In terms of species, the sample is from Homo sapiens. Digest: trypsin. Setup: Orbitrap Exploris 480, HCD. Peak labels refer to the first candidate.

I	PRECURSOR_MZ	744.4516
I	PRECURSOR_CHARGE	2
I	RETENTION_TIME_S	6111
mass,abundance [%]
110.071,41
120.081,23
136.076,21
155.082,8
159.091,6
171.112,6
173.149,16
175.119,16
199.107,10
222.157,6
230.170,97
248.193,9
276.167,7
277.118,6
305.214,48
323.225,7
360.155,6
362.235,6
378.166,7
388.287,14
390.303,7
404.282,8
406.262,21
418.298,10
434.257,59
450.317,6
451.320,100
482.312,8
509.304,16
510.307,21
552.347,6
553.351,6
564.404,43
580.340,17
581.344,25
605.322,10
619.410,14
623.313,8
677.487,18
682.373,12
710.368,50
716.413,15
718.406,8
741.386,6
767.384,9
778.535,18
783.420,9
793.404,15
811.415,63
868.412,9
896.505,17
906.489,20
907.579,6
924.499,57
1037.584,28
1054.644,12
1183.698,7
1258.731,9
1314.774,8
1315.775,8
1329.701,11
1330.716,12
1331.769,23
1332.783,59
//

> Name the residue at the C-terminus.
K (lysine).

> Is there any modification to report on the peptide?
Yes, it carries a TMTpro tag on the N-terminus and a TMTpro tag on K7.

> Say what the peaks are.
{"y1": 451.320, "b4": 811.415, "b1": 434.257, "b5": 924.499, "b3": 710.368, "intact tag": 305.214, "y2": 564.404, "b6": 1037.584, "imm F": 120.081, "a1": 406.262, "b5-H2O": 906.489, "y3": 677.487, "y4": 778.535, "a5": 896.505, "b4-H2O": 793.404, "a3": 682.373, "y6": 1054.644, "a4": 783.420, "int(FET)": 378.166, "y5": 907.579, "int(FET-H2O)": 360.155, "int(FE)": 277.118}

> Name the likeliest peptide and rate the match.
(tmtpro)-EFETLIK(tmtpro) - confident, 99%

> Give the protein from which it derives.
Carboxypeptidase D (CPD, O75976), residues 901 to 907.